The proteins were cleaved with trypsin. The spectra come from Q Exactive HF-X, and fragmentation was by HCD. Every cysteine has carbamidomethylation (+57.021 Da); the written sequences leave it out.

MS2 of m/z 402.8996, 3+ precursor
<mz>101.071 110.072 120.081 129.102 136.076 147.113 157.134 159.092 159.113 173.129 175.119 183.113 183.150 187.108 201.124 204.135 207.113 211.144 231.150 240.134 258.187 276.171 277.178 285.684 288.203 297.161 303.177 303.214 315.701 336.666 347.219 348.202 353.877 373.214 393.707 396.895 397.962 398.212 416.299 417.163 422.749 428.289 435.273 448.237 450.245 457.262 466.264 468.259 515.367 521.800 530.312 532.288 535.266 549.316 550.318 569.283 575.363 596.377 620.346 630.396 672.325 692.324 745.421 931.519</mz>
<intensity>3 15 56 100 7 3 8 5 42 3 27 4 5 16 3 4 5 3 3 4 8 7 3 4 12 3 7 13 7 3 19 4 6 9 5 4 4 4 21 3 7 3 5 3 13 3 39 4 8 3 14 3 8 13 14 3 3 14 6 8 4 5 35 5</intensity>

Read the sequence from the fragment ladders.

Precursor neutral mass is 1205.677 Da (m/z 402.8996, charge state 3+).

y series, read from the C-terminus, beginning at water plus a proton (19.018):
y1 175.119: +156.101 = R
y2 303.214: +128.095 = K
y3 416.299: +113.085 = L/I
y4 515.367: +99.068 = V
y5 630.396: +115.029 = D
y6 745.421: +115.025 = D
y? 931.519: +186.098 = a gap that may be W, or S + V (this step gives no order)
What remains between the final y ion and the whole peptide (MH+)? 275.17 = a gap that may be F + K (this step gives no order)

b ions read from the N-terminal end; the starting point is a proton (1.007):
b2 276.171: +275.164 = a gap that may be F + K (this step gives no order)
b? 692.324: +416.153 = an unread stretch

So far the sequence reads [275.164 Da][186.098 Da]DDVLKR, with masses in place of the unread parts. Any L could be I.

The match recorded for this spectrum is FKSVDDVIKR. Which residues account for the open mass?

Gap 275.164 -> FK (275.163)
Gap 186.098 -> SV (186.100)
Peptide mass: 1205.677 Da (calculated).

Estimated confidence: 0.99
Fragment assignments:
mz,ion
175.119,y1
303.214,y2
416.299,y3
515.367,y4
258.187,y4(2+)
630.396,y5
315.701,y5(2+)
745.421,y6
373.214,y6(2+)
422.749,y7(2+)
931.519,y8
466.264,y8(2+)
530.312,y9(2+)
353.877,y9(3+)
276.171,b2
692.324,b6
457.262,y8-H2O(2+)
521.800,y9-NH3(2+)
396.895,prec-H2O(3+)
159.113,int(SV-CO)
187.108,int(SV)
417.163,int(SVDD)
120.081,imm(F)